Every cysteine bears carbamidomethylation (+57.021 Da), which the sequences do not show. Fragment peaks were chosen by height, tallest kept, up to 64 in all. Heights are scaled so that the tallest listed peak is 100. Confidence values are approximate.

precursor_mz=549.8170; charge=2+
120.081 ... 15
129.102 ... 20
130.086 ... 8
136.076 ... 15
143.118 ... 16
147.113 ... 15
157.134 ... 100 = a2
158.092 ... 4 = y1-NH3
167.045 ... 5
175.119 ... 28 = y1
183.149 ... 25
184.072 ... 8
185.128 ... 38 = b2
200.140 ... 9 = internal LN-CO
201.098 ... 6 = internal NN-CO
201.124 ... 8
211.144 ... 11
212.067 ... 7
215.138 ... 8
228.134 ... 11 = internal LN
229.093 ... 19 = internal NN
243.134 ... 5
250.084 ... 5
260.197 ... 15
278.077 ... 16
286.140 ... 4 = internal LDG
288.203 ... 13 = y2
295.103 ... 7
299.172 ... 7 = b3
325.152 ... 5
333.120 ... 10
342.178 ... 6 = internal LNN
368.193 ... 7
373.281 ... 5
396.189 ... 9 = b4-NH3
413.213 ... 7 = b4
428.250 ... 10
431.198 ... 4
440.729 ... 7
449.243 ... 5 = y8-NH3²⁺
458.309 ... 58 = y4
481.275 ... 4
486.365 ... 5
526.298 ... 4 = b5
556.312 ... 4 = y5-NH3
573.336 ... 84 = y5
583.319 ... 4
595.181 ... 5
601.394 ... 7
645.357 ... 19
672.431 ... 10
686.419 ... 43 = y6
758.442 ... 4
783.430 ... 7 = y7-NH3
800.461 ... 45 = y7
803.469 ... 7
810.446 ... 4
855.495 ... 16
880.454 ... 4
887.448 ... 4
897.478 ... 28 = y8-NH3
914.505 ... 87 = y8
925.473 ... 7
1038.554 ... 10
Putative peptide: ALNNLDGLLR
Assignment confidence: 99%
Modifications: none; Calculated monoisotopic mass: 1097.6193 Da; Precursor error: +0.1 ppm; Explained intensity: 63%; Bond coverage: 7 of 9

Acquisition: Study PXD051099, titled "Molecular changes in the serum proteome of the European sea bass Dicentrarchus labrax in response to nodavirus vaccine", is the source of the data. Source species: Dicentrarchus labrax. Experimental condition: material: blood serum. Digestion protease: trypsin. Measurements were performed with Orbitrap Exploris 480 as the instrument.